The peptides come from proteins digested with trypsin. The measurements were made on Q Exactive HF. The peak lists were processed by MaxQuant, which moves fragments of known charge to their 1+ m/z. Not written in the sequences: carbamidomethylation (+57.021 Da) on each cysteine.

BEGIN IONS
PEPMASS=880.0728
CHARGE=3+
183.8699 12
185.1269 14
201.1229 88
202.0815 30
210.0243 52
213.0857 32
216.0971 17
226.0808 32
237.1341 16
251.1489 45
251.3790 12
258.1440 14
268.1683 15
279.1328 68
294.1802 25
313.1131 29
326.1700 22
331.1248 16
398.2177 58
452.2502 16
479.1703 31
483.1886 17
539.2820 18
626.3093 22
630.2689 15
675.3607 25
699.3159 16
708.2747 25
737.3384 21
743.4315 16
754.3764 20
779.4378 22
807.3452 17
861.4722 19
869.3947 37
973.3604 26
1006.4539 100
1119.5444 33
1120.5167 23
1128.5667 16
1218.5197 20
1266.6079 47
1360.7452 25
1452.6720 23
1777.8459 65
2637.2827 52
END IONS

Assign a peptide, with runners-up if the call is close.
SIENSTDNPDLWFLHDQSSSAFK
Assignment confidence: 99%

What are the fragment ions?
y2 = 294.1802; y4 = 452.2502; y5 = 539.2820; y6 = 626.3093; y7 = 754.3764; y8 = 869.3947; y9 = 1006.4539; y10 = 1119.5444; y11 = 1266.6079; y12 = 1452.6720; y15 = 1777.8459; b2 = 201.1229; y7-17 = 737.3384; internal ENS-18 = 313.1131; internal PDL = 326.1700; internal ENS = 331.1248; internal FLH = 398.2177

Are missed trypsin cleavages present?
None.

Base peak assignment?
The ion observed at m/z 1006.4539 is y9. It represents the last 9 residues (HDQSSSAFK), charge 1+.

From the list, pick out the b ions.
b2.